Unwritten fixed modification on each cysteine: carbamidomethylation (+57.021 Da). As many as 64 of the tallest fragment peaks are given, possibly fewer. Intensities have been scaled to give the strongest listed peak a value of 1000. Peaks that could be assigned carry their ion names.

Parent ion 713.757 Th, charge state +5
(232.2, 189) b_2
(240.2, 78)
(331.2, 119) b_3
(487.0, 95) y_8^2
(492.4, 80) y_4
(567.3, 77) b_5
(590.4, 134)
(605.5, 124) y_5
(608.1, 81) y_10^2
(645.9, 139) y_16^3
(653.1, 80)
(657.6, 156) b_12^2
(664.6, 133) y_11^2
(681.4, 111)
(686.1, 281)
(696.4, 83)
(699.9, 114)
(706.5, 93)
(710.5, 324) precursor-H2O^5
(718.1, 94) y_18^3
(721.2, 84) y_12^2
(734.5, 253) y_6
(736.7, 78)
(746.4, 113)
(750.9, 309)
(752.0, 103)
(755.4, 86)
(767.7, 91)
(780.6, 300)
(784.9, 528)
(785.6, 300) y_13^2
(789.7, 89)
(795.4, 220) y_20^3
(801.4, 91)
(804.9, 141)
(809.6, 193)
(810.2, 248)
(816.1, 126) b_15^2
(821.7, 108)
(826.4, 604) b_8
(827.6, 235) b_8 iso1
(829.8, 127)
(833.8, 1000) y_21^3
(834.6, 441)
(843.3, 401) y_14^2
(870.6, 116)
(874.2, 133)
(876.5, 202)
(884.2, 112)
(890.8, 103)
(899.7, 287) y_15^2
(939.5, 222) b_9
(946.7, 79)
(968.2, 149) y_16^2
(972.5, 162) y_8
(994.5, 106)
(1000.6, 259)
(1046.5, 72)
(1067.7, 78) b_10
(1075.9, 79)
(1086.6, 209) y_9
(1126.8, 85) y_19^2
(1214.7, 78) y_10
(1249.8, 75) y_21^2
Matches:
- ACVVHGSDLKDMTSEHLDEILKNHTEIVFAR (99%)
Elemental formula: C153H246N44O50S2 | Monoisotopic mass: 3563.7501 Da | Intensity explained: 54% | Bond coverage: 21 of 30 | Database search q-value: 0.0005

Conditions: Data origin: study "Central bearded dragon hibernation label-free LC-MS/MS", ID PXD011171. Organism(s): Pogona vitticeps. Protein cleavage by trypsin. Spectra were acquired on Orbitrap Fusion Lumos. The fragment scans are low resolution (about ±0.5 m/z).